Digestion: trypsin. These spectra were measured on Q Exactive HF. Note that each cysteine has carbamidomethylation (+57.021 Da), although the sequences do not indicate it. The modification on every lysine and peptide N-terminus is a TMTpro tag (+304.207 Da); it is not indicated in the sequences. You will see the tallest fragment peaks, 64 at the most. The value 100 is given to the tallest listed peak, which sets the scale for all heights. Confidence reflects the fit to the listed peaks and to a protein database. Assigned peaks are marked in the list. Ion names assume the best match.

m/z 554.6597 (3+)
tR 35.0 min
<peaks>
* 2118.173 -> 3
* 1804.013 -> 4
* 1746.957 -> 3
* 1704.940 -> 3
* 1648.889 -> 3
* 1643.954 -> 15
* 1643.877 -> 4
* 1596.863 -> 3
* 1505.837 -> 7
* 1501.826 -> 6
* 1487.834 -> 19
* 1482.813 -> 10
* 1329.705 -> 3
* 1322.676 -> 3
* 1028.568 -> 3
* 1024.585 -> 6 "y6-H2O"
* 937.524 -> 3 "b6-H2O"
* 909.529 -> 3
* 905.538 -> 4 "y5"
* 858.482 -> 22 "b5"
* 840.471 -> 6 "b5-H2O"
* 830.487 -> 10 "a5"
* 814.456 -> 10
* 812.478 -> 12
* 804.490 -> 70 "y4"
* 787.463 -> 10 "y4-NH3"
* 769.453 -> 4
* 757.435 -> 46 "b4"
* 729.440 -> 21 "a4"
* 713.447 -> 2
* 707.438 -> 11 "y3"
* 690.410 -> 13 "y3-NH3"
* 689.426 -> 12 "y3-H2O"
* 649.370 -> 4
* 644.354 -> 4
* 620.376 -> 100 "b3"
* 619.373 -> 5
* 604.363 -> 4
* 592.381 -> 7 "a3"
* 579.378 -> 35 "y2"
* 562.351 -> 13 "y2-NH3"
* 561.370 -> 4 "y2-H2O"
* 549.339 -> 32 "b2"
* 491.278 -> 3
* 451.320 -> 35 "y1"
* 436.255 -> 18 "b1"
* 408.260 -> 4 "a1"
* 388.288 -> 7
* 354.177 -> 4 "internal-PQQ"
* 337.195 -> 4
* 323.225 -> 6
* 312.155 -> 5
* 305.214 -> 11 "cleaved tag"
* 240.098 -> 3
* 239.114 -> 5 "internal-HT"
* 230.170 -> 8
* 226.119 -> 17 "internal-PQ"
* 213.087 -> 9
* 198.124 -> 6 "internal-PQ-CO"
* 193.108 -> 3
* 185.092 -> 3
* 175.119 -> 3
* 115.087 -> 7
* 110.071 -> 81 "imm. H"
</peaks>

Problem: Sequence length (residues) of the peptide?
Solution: A total of 9 residues.

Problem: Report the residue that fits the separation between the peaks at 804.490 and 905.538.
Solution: The residue matching the gap of 101.048 is threonine (T), residue mass 101.048.

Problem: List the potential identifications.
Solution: MLAHTPQQK (firm, 99%)

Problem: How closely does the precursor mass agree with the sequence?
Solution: Error -0.4 ppm vs. calculated m/z 554.6599.

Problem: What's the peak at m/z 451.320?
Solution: It is y1 at m/z 451.320: the last residue (K), charge 1+.

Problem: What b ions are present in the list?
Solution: b1, b2, b3, b4 and b5.